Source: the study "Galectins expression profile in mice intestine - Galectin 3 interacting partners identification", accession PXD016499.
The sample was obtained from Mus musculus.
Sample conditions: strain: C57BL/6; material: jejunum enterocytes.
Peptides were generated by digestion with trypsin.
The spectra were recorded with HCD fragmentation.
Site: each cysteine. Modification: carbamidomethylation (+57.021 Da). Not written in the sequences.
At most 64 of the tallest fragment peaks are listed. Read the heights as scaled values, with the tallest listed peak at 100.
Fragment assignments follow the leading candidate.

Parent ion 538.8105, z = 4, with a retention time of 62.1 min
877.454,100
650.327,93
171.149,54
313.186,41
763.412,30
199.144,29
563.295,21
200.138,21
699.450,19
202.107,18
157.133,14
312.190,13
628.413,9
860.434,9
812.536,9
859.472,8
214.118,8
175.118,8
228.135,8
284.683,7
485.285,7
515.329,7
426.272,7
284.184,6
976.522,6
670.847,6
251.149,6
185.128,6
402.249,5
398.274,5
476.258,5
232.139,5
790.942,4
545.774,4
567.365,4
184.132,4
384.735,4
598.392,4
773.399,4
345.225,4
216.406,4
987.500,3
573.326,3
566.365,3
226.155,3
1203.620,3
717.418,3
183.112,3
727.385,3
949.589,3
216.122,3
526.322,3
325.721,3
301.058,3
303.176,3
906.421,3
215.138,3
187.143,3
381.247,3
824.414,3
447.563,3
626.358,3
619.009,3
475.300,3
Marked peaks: a2 = 157.133, y1 = 175.118, b2 = 185.128, y2 = 303.176, y3 = 402.249, b12³⁺ = 447.563, y8²⁺ = 475.300, y4 = 515.329, b10²⁺ = 545.774, y15³⁺ = 573.326, y16³⁺ = 619.009, y5 = 628.413, b12²⁺ = 670.847, y6 = 699.450, y13²⁺ = 717.418, b13²⁺ = 727.385, y14²⁺ = 790.942, y7 = 812.536, y15²⁺ = 859.472, y8 = 949.589, b11 = 1203.620
Best hit: ALLHHFGQEGLHLALLVQR (confident, 99%)
Modified residues: none; Formula: C99H158N30O24; Precursor mass error: +3.0 ppm; Matched intensity: 18%; Bonds covered: 14 of 18; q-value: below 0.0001; From protein: GTPase IMAP family member GIMD1 (Gimd1, E9PW74); Residues: 95-113; Organism: Mus musculus
Probable co-eluting peptide: VVNISSMLGR (2+, m/z 538.30): b2 = 199.144, y2 = 232.139, b3 = 313.186, y3 = 345.225, b4 = 426.272, y5 = 563.295, y6 = 650.327, y7 = 763.412, y8 = 877.454, y9 = 976.522